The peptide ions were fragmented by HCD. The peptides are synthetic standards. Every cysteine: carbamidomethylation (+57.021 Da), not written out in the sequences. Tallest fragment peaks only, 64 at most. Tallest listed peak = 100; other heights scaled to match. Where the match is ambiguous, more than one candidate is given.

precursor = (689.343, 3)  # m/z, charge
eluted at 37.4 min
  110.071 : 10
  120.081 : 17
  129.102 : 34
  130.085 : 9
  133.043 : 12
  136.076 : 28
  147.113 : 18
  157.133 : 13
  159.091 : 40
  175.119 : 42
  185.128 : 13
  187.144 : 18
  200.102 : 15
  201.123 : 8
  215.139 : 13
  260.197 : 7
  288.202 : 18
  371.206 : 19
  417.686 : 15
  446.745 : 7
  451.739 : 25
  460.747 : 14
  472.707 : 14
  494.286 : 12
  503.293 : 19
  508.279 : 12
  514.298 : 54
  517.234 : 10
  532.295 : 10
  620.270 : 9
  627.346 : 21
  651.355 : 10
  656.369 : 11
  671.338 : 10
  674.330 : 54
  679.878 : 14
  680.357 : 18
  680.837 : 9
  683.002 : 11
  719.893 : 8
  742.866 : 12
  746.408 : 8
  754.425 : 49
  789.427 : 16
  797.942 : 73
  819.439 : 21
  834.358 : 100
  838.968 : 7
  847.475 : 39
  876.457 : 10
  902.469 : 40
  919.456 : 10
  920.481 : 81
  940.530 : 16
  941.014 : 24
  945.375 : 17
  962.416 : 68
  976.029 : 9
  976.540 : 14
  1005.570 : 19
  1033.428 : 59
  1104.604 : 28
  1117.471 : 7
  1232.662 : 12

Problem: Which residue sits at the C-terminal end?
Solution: Arginine, i.e. R.

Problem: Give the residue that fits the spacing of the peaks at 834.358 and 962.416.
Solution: Here the gap is 128.058, a match for glutamine (Q) with its residue mass of 128.059.

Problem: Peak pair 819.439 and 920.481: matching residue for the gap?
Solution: The match is threonine (T): gap 101.042, residue mass 101.048.

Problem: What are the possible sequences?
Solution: LTDRGLYTIAQCCPELR
Est. probability: 0.99
Lower-ranked matches: nothing close

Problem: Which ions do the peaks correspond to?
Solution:
| m/z | ion |
|---|---|
| 133.043 | Imm-C(cam) |
| 136.076 | Imm-Y |
| 157.133 | int IA-CO |
| 175.119 | y1 |
| 185.128 | int IA |
| 187.144 | a2 |
| 200.102 | int AQ |
| 215.139 | b2 |
| 288.202 | y2 |
| 417.686 | y6++ |
| 451.739 | b8-H2O++ |
| 460.747 | b8++ |
| 472.707 | y7-H2O++ |
| 508.279 | b9-H2O++ |
| 514.298 | y4 |
| 517.234 | y8++ |
| 656.369 | b6 |
| 674.330 | y5 |
| 819.439 | b7 |
| 834.358 | y6 |
| 902.469 | b8-H2O |
| 920.481 | b8 |
| 962.416 | y7 |
| 1104.604 | b10 |
| 1232.662 | b11 |

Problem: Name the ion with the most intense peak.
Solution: Ion: y6. m/z: 834.358. Corresponds to the last 6 residues (CCPELR), charge 1+.

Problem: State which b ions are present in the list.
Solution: b2, b6, b7, b8, b10 and b11.